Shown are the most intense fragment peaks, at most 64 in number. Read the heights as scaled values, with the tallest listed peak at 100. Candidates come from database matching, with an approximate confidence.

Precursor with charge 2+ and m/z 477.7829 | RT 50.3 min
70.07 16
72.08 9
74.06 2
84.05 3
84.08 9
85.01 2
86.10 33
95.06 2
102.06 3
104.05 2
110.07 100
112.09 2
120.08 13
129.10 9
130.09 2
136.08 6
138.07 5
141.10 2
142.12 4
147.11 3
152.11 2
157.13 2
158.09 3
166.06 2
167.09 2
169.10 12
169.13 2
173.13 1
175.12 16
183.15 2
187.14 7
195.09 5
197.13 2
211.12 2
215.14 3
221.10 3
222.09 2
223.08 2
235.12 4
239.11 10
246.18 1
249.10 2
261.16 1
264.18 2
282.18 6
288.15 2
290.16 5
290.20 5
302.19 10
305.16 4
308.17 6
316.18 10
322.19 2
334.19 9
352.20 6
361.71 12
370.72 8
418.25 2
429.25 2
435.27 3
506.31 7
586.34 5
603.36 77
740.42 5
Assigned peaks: 175.12 y1, 322.19 y2, 435.27 y3, 506.31 y4, 603.36 y5, 302.19 y5++, 740.42 y6, 370.72 y6++, 215.14 b2, 352.20 b3, 158.09 y1-NH3, 305.16 y2-NH3, 418.25 y3-NH3, 586.34 y5-NH3, 197.13 b2-H2O, 334.19 b3-H2O, 187.14 a2, 141.10 PA-CO internal, 169.10 PA internal, 211.12 TH-CO internal, 221.10 TH-H2O internal, 235.12 HP internal, 239.11 TH internal, 261.16 IF internal, 282.18 PAI internal, 429.25 PAIF internal, 70.07 immonium P, 74.06 immonium T, 86.10 immonium L/I, 110.07 immonium H, 112.09 immonium R-NH3, 120.08 immonium F
Best match: LTHPAIFR
Posterior probability: 99%
PTMs: none; Formula: C45H71N13O10; Theoretical neutral mass: 953.5447 Da; Matched intensity: 75%; Cleavages seen: 6 of 7; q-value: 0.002; From protein: Putative PQQ biosynthesis protein C (pqqC, Q1PYI1); Position in protein: 96-103; Taxon: Kuenenia stuttgartiensis; Observed mass: 953.551 Da

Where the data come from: The study's record names Candidatus Kuenenia stuttgartensis and Candidatus Brocadia sapporoensis. Experimental condition: material: enrichment culture biomass. Cleavage enzyme: trypsin. These are HCD spectra acquired on Q Exactive.